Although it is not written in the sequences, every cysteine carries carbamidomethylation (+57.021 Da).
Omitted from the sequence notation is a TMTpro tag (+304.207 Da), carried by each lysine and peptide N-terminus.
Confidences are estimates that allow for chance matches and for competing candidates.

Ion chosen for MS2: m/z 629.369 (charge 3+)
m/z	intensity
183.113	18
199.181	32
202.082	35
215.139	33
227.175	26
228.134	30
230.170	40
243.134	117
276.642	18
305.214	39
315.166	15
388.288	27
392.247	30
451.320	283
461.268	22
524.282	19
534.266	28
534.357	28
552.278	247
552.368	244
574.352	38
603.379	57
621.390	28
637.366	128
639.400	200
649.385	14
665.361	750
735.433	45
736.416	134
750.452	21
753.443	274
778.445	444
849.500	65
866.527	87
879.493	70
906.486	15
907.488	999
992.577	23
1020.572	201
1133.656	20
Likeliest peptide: SCILEILNSTK, 0.99
Modifications: only the fixed ones
Monoisotopic mass: 1885.0840 Da
Cleavages seen: 10 of 10
Species: Python bivittatus
Residues whose order the peaks leave open: none
Peak identities: 199.181 = IL-CO internal, 202.082 = NS internal, 215.139 = LE-CO internal, 227.175 = IL internal, 228.134 = LN internal, 243.134 = LE internal, 305.214 = intact tag, 315.166 = LNS internal, 392.247 = b1, 451.320 = y1, 524.282 = a2, 534.266 = b2-H2O, 534.357 = y2-H2O, 552.278 = b2, 552.368 = y2, 621.390 = y3-H2O, 637.366 = a3, 639.400 = y3, 665.361 = b3, 735.433 = y4-H2O, 736.416 = y4-NH3, 750.452 = a4, 753.443 = y4, 778.445 = b4, 849.500 = y5-NH3, 866.527 = y5, 879.493 = a5, 907.488 = b5, 992.577 = a6, 1020.572 = b6, 1133.656 = b7

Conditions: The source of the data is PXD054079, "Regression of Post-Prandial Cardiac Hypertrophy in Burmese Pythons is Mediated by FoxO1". Species of origin: Python bivittatus. Experimental condition: material: heart ventricle tissue; mixed: pooled feeding timepoints (TMT multiplex). Peptides were produced with trypsin as the protease. What were the spectra measured on? Q Exactive HF-X. Charge deconvolution was applied to those fragments whose charge was readable.